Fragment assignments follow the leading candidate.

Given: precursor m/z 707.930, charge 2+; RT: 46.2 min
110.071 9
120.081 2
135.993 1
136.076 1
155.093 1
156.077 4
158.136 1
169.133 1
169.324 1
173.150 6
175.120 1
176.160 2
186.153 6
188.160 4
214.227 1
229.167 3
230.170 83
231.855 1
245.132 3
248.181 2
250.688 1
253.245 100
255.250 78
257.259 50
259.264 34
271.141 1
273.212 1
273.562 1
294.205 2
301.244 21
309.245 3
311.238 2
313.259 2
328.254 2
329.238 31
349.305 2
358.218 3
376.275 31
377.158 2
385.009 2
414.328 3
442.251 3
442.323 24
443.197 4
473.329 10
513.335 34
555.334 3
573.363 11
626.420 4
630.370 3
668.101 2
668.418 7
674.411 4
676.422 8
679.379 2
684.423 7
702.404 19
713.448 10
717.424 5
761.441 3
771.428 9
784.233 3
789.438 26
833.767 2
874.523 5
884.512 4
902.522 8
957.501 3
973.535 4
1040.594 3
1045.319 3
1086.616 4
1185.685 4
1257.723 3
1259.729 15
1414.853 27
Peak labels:
y1 +K[+229.1629]	376.275
y2 +H	513.335
y3 +I	626.420
y4 +S	713.448
y6 +ME	973.535
y7 +L	1086.616
b1 +[+229.1629]-V	329.238
b2 +L	442.323
b3 +M	573.363
b4 +E	702.404
b5 +S	789.438
b6 +I	902.522
b5-H2O	771.428
b6-H2O	884.512
a1	301.244
a2	414.328
a4	674.411
a5	761.441
a6	874.523
prec	1414.853
imm(H)	110.071
cleaved tag	230.170
What it could be:
1. [+229.1629]-VLMESIHK[+229.1629] | 99%
Chemical formula: C58[13C]8H113N13[15N]2O16S
Bonds covered: 7 of 7
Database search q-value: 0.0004
Neutral mass: 1413.845 Da
Residues whose order the peaks leave open: none

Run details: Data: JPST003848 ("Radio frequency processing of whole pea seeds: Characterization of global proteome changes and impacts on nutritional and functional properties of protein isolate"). Organism: Lathyrus oleraceus subsp. oleraceus. Sample details: material: seed protein isolate. Protease used: trypsin. The instrument was Q Exactive.